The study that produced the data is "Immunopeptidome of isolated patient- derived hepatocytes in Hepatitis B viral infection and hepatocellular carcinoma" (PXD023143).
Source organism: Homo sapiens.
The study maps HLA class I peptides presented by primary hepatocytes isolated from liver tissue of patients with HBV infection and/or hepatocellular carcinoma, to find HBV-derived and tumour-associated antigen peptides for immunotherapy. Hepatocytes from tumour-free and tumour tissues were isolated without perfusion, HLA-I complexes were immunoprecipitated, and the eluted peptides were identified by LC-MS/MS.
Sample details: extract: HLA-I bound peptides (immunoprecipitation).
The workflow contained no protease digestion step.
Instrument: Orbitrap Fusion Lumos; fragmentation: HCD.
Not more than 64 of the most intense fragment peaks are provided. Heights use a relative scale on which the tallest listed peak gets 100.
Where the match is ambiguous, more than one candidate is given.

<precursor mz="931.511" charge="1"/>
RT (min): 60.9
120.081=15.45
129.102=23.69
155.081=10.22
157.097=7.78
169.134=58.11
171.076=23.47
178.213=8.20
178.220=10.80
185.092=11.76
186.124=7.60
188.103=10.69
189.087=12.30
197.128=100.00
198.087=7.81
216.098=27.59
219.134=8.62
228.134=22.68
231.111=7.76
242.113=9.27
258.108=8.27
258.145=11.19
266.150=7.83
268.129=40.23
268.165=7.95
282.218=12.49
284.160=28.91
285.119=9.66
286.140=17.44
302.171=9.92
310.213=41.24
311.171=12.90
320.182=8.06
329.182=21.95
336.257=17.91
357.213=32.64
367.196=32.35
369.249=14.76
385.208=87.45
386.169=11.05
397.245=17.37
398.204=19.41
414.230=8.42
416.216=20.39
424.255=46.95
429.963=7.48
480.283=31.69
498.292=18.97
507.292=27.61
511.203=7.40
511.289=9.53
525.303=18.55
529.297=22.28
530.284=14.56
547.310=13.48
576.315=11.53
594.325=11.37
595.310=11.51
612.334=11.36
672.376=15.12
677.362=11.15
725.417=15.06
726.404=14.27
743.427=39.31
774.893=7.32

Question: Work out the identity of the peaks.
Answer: 219.134 y2; 320.182 y3; 547.310 y5; 743.427 y7; 189.087 b2; 286.140 b3; 385.208 b4; 498.292 b5; 612.334 b6; 302.171 y3-H2O; 416.216 y4-H2O; 529.297 y5-H2O; 530.284 y5-NH3; 725.417 y7-H2O; 726.404 y7-NH3; 367.196 b4-H2O; 480.283 b5-H2O; 594.325 b6-H2O; 595.310 b6-NH3; 258.145 a3; 357.213 a4; 266.150 int. SPV-H2O; 284.160 int. SPV; 310.213 int. PVI; 311.171 int. INT-H2O; 329.182 int. INT; 397.245 int. SPVI; 424.255 int. PVIN; 525.303 int. PVINT

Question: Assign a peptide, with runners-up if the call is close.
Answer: TSPVINTSL
Reliability: near certain